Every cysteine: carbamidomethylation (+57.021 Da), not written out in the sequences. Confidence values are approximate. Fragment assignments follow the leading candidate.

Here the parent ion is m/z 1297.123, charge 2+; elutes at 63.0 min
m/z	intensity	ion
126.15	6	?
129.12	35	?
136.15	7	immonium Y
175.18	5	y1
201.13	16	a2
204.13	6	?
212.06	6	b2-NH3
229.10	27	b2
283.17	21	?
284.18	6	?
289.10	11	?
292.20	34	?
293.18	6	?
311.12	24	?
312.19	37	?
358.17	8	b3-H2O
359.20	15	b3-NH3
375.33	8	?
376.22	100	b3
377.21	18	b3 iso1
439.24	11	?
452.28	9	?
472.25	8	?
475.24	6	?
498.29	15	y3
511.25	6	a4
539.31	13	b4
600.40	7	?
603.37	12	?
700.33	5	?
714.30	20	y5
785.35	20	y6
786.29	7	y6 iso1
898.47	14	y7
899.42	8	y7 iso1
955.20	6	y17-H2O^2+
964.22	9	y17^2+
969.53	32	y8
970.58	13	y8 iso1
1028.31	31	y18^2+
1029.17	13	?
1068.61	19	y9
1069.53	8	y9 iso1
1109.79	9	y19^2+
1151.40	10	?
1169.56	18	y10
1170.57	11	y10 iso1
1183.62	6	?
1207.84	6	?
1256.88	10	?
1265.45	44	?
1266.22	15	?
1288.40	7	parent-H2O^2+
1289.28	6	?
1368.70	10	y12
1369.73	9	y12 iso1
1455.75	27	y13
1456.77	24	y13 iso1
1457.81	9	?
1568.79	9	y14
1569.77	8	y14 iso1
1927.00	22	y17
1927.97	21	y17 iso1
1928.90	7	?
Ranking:
1) DIM(ox)YKPNFISAQTVALASEYCR | 99%
Modified residues: oxidation on M3 | Monoisotopic mass: 2592.2352 Da | Matched intensity: 61% | Cleavages seen: 15 of 21 | Protein: Neurexin-4 (A0A913WRN9) | Location: 504-525 | Organism: Exaiptasia diaphana | Measured neutral mass: 2592.231 Da

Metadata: Organism: Exaiptasia diaphana. Sample details: material: host tissue fraction (symbionts removed). For digestion, trypsin was used. Recorded with HCD fragmentation (instrument: Orbitrap Fusion Lumos). Fragment tolerance: 0.5 m/z.